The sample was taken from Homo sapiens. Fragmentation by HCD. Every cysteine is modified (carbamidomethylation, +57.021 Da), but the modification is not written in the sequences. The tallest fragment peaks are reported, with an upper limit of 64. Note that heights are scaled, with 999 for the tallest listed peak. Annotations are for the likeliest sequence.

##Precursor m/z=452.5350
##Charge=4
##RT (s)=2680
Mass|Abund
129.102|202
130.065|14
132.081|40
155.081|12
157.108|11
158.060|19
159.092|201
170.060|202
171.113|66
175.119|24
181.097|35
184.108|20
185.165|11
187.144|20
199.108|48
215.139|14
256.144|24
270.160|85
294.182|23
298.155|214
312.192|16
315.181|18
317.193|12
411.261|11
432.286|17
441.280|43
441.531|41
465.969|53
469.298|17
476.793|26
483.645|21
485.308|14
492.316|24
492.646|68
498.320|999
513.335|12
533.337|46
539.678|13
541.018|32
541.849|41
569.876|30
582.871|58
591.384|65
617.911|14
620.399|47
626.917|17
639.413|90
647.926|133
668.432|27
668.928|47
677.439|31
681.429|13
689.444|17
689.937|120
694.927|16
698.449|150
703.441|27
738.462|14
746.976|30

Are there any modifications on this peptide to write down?
No, none to report.

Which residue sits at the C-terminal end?
Arginine [R].

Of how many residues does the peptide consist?
Its length is 15 residues.

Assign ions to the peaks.
175.119 -> y1; 317.193 -> y3; 485.308 -> y8(2+); 541.849 -> y9(2+); 591.384 -> y10(2+); 647.926 -> y11(2+); 432.286 -> y11(3+); 698.449 -> y12(2+); 465.969 -> y12(3+); 746.976 -> y13(2+); 498.320 -> y13(3+); 541.018 -> y14(3+); 315.181 -> b2; 157.108 -> y1-H2O; 476.793 -> y8-NH3(2+); 533.337 -> y9-NH3(2+); 582.871 -> y10-NH3(2+); 639.413 -> y11-NH3(2+); 689.444 -> y12-H2O(2+); 689.937 -> y12-NH3(2+); 738.462 -> y13-NH3(2+); 298.155 -> b2-NH3; 171.113 -> int PT-CO; 181.097 -> int PT-H2O; 187.144 -> int TL-CO; 199.108 -> int PT; 215.139 -> int TL; 294.182 -> int PTL-H2O; 312.192 -> int PTL; 411.261 -> int PTLV; 159.092 -> Imm-W

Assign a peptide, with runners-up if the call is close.
WKPTLVILRINRAAR
Estimated confidence: confident, 99%